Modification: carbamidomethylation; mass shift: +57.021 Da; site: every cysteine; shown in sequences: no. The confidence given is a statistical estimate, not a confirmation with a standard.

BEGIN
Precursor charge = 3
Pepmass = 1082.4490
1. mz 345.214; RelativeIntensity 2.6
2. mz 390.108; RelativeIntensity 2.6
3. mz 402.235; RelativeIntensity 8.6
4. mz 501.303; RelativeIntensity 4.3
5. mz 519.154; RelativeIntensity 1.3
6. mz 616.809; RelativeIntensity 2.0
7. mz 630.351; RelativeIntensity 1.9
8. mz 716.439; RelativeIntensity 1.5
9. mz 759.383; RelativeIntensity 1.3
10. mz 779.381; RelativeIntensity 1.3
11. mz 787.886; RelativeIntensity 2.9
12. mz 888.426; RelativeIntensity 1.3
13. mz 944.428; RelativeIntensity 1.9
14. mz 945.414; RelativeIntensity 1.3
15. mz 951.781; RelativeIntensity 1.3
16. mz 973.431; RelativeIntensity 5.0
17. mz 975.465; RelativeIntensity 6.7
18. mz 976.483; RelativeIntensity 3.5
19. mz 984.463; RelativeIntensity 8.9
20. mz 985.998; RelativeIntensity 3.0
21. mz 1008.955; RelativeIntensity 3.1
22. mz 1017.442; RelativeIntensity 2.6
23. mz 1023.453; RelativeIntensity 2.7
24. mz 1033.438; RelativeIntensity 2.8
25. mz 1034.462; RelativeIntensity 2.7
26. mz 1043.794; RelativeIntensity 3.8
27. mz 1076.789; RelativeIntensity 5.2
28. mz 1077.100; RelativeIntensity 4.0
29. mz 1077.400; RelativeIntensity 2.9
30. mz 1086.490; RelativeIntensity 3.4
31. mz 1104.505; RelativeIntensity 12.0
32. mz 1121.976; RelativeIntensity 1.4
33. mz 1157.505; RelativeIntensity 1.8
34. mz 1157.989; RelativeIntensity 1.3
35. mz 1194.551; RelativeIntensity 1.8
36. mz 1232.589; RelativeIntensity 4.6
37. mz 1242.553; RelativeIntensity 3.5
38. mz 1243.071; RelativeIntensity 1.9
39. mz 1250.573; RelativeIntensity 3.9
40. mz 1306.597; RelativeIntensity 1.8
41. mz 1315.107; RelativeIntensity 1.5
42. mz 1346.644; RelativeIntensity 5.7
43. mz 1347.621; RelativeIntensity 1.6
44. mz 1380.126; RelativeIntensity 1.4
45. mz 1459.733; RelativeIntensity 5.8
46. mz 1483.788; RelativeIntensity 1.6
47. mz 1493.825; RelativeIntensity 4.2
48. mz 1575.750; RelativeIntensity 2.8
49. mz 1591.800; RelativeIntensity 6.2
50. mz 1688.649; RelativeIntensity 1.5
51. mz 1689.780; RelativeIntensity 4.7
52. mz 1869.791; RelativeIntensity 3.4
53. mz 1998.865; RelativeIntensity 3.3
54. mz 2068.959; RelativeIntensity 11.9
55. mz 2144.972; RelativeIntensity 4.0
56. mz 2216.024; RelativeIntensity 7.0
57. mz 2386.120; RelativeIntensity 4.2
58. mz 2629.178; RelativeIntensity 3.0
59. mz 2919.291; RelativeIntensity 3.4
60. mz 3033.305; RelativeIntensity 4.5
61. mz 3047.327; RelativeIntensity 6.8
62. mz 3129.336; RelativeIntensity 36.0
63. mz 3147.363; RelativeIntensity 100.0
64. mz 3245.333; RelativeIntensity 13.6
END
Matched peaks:
* 345.214 = y3
* 402.235 = y4
* 501.303 = y5
* 630.351 = y6
* 759.383 = y7
* 888.426 = y8
* 975.465 = y9
* 1104.505 = y10
* 1232.589 = y11
* 616.809 = y11++
* 1346.644 = y12
* 1459.733 = y13
* 787.886 = y14++
* 1689.780 = y15
* 1121.976 = y19++
* 1157.505 = y20++
* 1242.553 = y22++
* 390.108 = b3
* 519.154 = b4
* 1086.490 = y10-H2O
* 779.381 = y14-NH3++
* 944.428 = y17-H3PO4++
* 1008.955 = y18-H3PO4++
* 2144.972 = y19-H3PO4
* 2216.024 = y20-H3PO4
* 2386.120 = y22-H3PO4
* 1250.573 = y23-H3PO4++
* 2629.178 = y24-H3PO4
* 1315.107 = y24-H3PO4++
* 3033.305 = y27-H3PO4
* 1688.649 = b15-H3PO4
* 1076.789 = precursor-NH3+++
* 3245.333 = precursor
Plausible peptides:
1. NDCEENGLAKES(+79.97)EDDLNKESEEEVGPTK (very high)
PTMs: phosphorylation on S12 | Theoretical neutral mass: 3244.3239 Da | Cleavages seen: 18 of 27 | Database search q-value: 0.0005 | Source protein: 17S U2 SnRNP complex component HTATSF1 (HTATSF1, O43719) | Location: 510-537 | Protein's organism: Homo sapiens | Neutral mass: 3244.325 Da

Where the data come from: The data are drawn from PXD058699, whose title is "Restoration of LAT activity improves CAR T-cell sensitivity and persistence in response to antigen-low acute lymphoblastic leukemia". Origin (species): Homo sapiens. Proteolytic enzyme: trypsin. For these measurements the instrument was Q Exactive HF-X. Multiply charged fragments may be listed at their singly charged m/z, since the data were charge-deconvoluted.